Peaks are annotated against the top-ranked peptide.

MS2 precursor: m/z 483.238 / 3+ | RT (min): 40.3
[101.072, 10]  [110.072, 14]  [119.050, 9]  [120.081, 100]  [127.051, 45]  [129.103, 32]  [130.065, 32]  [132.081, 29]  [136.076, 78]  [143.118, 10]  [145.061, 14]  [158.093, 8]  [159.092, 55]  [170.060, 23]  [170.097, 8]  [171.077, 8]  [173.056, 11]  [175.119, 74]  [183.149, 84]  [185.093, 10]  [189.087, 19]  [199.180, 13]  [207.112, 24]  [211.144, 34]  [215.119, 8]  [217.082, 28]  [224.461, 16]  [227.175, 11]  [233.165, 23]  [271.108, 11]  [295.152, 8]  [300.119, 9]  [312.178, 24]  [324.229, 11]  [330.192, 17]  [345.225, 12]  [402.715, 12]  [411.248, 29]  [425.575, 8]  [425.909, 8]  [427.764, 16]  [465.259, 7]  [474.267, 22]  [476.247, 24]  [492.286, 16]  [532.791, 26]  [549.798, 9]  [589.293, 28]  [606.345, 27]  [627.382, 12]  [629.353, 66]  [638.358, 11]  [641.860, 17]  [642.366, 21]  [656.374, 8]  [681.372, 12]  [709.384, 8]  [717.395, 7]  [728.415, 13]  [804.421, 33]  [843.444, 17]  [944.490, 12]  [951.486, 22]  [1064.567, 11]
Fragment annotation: 175.119 (y1 +R); 312.178 (y2 +H); 411.248 (y3 +V); 629.353 (y5 +FA); 728.415 (y6 +V); 843.444 (y7 +D); 944.490 (y8 +T); 158.093 (y1-17); 295.152 (y2-17); 465.259 (y4-17); 110.072 (imm(H)); 120.081 (imm(F)); 159.092 (imm(W))
Sequences that fit:
1. WTSETDVFAVHR | very high
Molecular formula: C65H94N18O20
Calculated monoisotopic mass: 1446.6892 Da
Backbone bonds with an ion: 7 of 11
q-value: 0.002
Protein match: Rne/Rng family ribonuclease (OGH68_11815, A0ABY6I5J3)
Location: 917-928
Taxon: Streptomyces peucetius

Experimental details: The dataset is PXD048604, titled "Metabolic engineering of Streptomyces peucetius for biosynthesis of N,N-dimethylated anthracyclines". Derived from Streptomyces peucetius subsp. caesius. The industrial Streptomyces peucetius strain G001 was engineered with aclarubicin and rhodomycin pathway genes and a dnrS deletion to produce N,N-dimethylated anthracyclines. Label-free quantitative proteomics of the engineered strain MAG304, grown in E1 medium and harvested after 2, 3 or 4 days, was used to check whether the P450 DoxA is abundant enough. Protein cleavage by trypsin. Mass spectrometer: Q Exactive HF. Fragmentation method: HCD.